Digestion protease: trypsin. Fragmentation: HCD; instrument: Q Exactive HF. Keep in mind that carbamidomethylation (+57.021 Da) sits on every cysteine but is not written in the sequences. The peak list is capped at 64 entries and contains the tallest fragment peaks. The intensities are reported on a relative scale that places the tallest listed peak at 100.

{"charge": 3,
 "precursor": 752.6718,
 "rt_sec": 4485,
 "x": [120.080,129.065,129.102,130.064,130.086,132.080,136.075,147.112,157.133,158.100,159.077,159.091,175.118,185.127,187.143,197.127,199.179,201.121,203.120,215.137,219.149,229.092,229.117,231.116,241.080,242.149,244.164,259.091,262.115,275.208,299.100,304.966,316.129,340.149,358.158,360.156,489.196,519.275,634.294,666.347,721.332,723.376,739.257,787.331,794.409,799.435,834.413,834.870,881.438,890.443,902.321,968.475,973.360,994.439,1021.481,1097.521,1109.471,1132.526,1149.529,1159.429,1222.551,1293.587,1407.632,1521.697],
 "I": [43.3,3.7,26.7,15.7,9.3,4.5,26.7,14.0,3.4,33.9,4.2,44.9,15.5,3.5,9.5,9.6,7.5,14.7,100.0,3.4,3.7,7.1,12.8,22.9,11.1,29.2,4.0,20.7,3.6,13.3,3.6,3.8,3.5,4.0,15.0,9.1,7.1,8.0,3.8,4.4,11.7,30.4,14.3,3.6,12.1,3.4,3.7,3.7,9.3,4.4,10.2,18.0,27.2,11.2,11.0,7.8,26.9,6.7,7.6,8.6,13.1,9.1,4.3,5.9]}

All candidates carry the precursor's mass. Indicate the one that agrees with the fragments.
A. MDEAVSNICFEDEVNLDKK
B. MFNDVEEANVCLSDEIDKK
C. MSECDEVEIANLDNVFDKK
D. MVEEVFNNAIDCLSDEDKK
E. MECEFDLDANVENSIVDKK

The answer is D.

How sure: 0.99
Annotated peaks:
imm. F 120.080
y1-H2O 129.102
y1-NH3 130.086
y1 147.112
a2 203.120
b2 231.116
y2 275.208
int. VEE-H2O 340.149
int. VEE 358.158
b3 360.156
b4 489.196
y4 519.275
y5 634.294
y6 721.332
y7 834.413
y14++ 834.870
y8 994.439
y9 1109.471
y10 1222.551
y11 1293.587
y12 1407.632
Likely also present: GALLQMDAIDLTDK (2+), giving b2 129.065, b3 242.149, y8 890.443, y9 1021.481, y10 1149.529